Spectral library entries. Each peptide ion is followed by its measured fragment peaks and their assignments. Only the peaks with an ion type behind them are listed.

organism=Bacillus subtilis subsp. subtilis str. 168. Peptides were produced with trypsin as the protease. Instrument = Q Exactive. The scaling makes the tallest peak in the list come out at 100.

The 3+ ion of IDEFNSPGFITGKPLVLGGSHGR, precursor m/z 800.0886
102.055[2] (immonium E),
120.081[21] (immonium F),
155.081[2] (int(PG)),
183.149[2] (int(PL-28)),
186.124[7] (int(GK)),
201.124[11] (a2),
202.082[3] (int(NS)),
211.145[2] (int(PL)),
229.118[32] (b2),
232.141[2] (y2),
245.077[13] (int(DE)),
249.124[8] (int(EF-28)),
262.118[3] (int(FN)),
277.120[4] (int(EF)),
287.171[6] (int(TGK)),
302.150[7] (int(PGF)),
330.167[3] (a3),
358.161[21] (b3),
392.147[5] (int(DEF)),
415.233[5] (int(PGFI)),
505.233[2] (b4),
513.254[2] (y5),
570.274[17] (y6),
683.359[14] (y7),
769.941[2] (y15^2),
782.424[8] (y8),
992.565[62] (y10),
1076.568[5] (y21-18^2),
1177.687[5] (y12),
1278.730[6] (y13),
1391.808[4] (y14),
1595.897[9] (y16),
1674.936[3] (y17-18),
1692.954[100] (y17),
1761.964[4] (y18-18),
1779.989[32] (y18),
1894.030[33] (y19),
2041.101[21] (y20),
2170.140[13] (y21),
2285.170[18] (y22)
Match probability: 0.99